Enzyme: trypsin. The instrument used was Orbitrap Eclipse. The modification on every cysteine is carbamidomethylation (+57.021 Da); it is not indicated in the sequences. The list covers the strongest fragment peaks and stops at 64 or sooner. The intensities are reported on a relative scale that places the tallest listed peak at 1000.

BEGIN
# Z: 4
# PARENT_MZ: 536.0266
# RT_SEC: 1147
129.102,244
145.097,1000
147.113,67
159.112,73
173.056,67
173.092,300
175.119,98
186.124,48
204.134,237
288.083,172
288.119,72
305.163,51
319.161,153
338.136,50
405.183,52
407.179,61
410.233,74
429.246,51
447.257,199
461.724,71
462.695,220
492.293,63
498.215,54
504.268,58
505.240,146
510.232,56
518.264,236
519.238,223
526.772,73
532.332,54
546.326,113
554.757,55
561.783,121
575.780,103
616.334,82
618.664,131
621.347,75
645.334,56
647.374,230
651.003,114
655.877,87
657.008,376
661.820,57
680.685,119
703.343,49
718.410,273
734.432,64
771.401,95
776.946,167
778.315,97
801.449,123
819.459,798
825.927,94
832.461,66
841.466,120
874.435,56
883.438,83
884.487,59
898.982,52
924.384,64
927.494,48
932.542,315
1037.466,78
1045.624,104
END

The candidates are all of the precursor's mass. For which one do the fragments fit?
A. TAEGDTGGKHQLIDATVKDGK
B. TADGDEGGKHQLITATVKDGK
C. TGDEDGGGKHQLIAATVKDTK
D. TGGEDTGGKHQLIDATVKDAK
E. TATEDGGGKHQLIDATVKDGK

B fits best.

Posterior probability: 99%
Identified fragments: y_1-H2O+ at 129.102, a_2+ at 145.097, y_1+ at 147.113, internal DG at 173.056, b_2+ at 173.092, y_2-H2O+ at 186.124, y_2+ at 204.134, internal DGD at 288.083, b_3+ at 288.119, y_3+ at 319.161, y_8++ at 410.233, y_4-H2O+ at 429.246, y_4+ at 447.257, internal HQLI at 492.293, y_5+ at 546.326, y_18+++ at 618.664, y_6+ at 647.374, y_12++ at 655.877, y_19+++ at 657.008, b_13++ at 661.820, y_20+++ at 680.685, b_14-H2O++ at 703.343, y_7+ at 718.410, y_15++ at 776.946, y_8-H2O+ at 801.449, y_8+ at 819.459, y_16-H2O++ at 832.461, y_16++ at 841.466, y_17++ at 898.982, y_18++ at 927.494, y_9+ at 932.542, y_10+ at 1045.624